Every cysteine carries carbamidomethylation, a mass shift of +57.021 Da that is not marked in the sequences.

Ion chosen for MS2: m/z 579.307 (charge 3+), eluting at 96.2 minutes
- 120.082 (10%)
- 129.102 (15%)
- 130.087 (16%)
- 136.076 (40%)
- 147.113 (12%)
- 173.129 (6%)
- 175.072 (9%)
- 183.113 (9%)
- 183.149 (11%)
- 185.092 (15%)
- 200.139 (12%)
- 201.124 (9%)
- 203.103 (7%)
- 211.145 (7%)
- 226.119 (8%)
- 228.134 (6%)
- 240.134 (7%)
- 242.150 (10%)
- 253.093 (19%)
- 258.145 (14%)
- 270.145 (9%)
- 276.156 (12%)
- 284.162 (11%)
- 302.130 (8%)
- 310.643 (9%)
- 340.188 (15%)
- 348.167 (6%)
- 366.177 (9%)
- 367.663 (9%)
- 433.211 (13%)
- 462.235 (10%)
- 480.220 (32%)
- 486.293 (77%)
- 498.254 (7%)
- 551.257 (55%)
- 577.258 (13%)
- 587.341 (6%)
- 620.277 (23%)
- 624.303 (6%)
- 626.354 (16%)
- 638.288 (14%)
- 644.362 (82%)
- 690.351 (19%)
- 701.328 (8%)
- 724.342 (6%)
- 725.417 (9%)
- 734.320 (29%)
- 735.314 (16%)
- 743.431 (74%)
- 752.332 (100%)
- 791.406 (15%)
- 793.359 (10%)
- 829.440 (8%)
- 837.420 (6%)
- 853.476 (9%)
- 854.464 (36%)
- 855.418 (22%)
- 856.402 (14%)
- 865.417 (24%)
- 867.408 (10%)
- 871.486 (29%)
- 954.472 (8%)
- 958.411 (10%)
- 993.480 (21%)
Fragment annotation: 752.33 b7, 644.36 y6, 486.29 y4, 743.43 y7, 551.26 b5, 854.46 y8-NH3, 480.22 b4, 734.32 b7-H2O, 871.49 y8, 865.42 b8, 620.28 b6-H2O, 993.48 b9, 253.09 b2, 130.09 y1-NH3, 626.35 y6-H2O, 791.41 y15-NH3^2, 129.10 y1-H2O, 340.19 PLE internal, 638.29 b6, 258.15 y2-H2O, 433.21 b8^2, 200.14 LN-CO internal, 276.16 y2, 147.11 y1, 183.15 PL-CO internal, 242.15 IQ internal, 310.64 b6-H2O^2, 367.66 b7-H2O^2, 853.48 y8-H2O, 366.18 b3, 725.42 y7-H2O, 211.15 PL internal, 228.13 LN internal, 837.42 a8, 348.17 b3-H2O, 724.34 a7
What it could be:
1) HDLNASNIQVSAPLEK: 99%
Modified residues: none
Monoisotopic mass: 1734.8901 Da
Explained intensity: 73%
Bond coverage: 12 of 15
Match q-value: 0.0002
From protein: Flagellar hook-length control protein FliK (F7218_06495, A0A7K1P1B0)
Location: 192-207
Measured neutral mass: 1734.899 Da
Stretches of unproven order: H1-D2, S11-A12, P13-L14

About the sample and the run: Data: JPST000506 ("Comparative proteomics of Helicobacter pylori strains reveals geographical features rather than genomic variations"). Sample details: organism: Helicobacter pylori. The proteins were cleaved with trypsin.